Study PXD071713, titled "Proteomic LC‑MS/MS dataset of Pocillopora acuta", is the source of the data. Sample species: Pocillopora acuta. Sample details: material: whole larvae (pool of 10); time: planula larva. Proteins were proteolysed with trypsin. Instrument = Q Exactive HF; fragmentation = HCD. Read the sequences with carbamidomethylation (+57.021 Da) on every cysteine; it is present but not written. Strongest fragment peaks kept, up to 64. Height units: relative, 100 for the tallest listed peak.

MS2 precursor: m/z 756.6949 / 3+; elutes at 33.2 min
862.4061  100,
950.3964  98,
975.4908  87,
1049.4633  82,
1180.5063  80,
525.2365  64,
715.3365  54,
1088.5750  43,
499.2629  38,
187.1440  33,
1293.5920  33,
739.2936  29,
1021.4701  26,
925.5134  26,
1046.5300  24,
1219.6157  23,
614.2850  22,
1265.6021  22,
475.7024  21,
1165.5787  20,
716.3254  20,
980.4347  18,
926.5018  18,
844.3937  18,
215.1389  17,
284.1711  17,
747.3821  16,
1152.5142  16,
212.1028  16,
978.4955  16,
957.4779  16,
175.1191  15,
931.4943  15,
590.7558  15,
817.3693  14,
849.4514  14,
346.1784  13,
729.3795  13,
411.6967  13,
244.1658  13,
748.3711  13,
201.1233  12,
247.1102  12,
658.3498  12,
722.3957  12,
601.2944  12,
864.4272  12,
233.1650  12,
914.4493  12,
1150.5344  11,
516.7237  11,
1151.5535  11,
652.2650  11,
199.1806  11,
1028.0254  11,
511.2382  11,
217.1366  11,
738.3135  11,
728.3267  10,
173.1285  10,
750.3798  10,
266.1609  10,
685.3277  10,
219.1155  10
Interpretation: N(-17.03)GDRPESPNVMIIFTDGGTHK
Estimated confidence: possible
Close rivals: NGDRPESPN(-17.03)VMIIFTDGGTHK (unlikely)
Positional isomers that this scan does not fully resolve.
Assignments, assuming the first: 284.17 is y2, 499.26 is y5, 614.29 is y6, 715.34 is y7, 862.41 is y8, 975.49 is y9, 1088.58 is y10, 1219.62 is y11, 652.27 is b6, 950.40 is b9, 475.70 is b9 2+, 1049.46 is b10, 525.24 is b10 2+, 1180.51 is b11, 590.76 is b11 2+, 1293.59 is b12, 266.16 is y2-H2O, 844.39 is y8-H2O, 957.48 is y9-H2O, 864.43 is y16-H2O 2+, 516.72 is b10-NH3 2+, 1021.47 is a10, 1152.51 is a11, 1265.60 is a12, 212.10 is int. PN